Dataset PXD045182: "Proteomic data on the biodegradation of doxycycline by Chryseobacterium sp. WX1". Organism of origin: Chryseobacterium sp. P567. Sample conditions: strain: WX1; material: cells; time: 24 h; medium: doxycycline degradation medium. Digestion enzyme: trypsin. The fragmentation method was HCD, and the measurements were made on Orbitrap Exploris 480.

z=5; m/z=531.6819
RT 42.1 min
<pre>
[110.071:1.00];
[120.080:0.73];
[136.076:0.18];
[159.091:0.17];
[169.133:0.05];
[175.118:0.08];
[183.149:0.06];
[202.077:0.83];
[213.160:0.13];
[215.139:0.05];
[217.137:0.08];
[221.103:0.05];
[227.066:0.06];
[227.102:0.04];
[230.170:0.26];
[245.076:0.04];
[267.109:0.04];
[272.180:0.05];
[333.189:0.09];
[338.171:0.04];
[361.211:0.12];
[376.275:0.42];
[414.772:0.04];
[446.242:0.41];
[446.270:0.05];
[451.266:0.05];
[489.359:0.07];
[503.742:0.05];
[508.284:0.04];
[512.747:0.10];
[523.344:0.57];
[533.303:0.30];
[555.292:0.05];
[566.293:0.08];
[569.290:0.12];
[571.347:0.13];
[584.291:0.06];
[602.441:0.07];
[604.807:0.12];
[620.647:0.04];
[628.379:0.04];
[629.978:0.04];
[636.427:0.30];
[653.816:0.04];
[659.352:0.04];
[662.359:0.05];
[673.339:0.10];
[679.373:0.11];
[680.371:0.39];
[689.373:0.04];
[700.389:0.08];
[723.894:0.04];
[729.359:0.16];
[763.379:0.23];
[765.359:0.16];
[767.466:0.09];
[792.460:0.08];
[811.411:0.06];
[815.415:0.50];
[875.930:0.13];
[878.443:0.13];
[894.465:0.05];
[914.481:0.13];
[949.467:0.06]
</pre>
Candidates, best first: {"[TMT6plex]-TDPADHTGLAHYLEHMLFK[TMT6plex]": "99%"}
Molecular formula: C115[13C]8H186N28[15N]2O33S | Calculated mass: 2653.3728 Da | Order not fixed by the main ion series: T1-D2, P3-D5, H6-G8, Y12-L13
Annotation: H immonium (110.071); F immonium (120.080); Y immonium (136.076); tag ion (230.170); EH internal (267.109); y1 (376.275); b2 (446.242); b8-H2O 2+ (503.742); y6-H2O 2+ (508.284); b8 2+ (512.747); y2 (523.344); b9 2+ (569.290); b14 3+ (584.291); b10 2+ (604.807); b15 3+ (629.978); y3 (636.427); b11 2+ (673.339); y9 2+ (723.894); b5 (729.359); y4 (767.466); b13 2+ (811.411); b14 2+ (875.930)